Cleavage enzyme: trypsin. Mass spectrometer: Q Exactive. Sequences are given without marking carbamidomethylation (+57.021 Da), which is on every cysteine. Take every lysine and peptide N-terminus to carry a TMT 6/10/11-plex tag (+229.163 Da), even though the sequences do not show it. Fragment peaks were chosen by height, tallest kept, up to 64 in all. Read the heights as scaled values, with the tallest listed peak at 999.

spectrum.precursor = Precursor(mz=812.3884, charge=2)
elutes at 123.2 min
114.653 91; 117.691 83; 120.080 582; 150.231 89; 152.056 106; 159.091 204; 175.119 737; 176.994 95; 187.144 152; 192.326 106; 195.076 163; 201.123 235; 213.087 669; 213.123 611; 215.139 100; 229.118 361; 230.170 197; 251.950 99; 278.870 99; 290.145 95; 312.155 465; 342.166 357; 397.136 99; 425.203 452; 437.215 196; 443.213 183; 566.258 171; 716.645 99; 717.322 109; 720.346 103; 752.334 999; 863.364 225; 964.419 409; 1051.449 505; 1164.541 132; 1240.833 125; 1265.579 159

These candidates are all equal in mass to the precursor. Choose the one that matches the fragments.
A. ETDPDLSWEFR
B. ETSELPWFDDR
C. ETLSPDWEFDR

Choice C (ETLSPDWEFDR).

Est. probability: 90%
Peak assignments: 120.080 imm F; 159.091 imm W; 175.119 y1+; 187.144 internal TL-CO; 201.123 internal LS; 213.087 internal PD; 215.139 internal TL; 230.170 whole tag; 290.145 y2+; 437.215 y3+; 566.258 y4+; 752.334 y5+; 964.419 y7+; 1051.449 y8+; 1164.541 y9+; 1265.579 y10+